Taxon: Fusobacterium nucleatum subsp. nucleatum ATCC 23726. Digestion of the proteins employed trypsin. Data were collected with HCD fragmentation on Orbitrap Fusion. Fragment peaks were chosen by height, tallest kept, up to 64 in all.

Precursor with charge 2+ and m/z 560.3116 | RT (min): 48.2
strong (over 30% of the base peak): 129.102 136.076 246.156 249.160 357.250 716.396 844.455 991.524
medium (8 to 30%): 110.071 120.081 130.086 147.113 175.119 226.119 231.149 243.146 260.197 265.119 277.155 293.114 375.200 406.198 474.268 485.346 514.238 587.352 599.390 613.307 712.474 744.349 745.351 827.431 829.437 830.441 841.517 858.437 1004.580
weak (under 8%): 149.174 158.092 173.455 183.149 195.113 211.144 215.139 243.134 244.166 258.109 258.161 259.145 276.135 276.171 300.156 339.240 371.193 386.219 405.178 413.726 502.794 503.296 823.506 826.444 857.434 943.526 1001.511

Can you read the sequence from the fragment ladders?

The 2+ precursor ion, m/z 560.3116, has neutral mass 1118.609 Da.

y ladder, starting at 19.018 for water plus a proton, read from the C-terminus:
y1 175.119: +156.101 = R
y2 246.156: +71.037 = A
y3 375.200: +129.044 = E
y4 474.268: +99.068 = V
y5 587.352: +113.084 = L/I
y6 716.396: +129.044 = E
y7 844.455: +128.059 = Q
y8 991.524: +147.069 = F
Difference between MH+ and the last y ion: 128.09 = K

The matched peptide reads KFQELVEAR and has a calculated mass of 1118.608 Da. Caveat: nothing in these steps tells L from I.

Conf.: near certain
Assignments:
991.524 → y8
844.455 → y7
246.156 → y2
716.396 → y6
587.352 → y5
175.119 → y1
827.431 → y7-NH3
474.268 → y4
120.081 → immonium F
375.200 → y3
826.444 → y7-H2O
258.161 → b2-H2O
276.171 → b2
386.219 → b3-H2O
405.178 → internal FQE
413.726 → y7-H2O^2+
371.193 → internal QEL
158.092 → y1-NH3
300.156 → internal VEA
259.145 → b2-NH3
Looks chimeric with: IYEINKPIK (2+, m/z 559.34): y1 147.113, y2 260.197, b2 277.155, y3 357.250, b3 406.198, y4 485.346, y5 599.390, y6 712.474, y7 841.517, y8 1004.580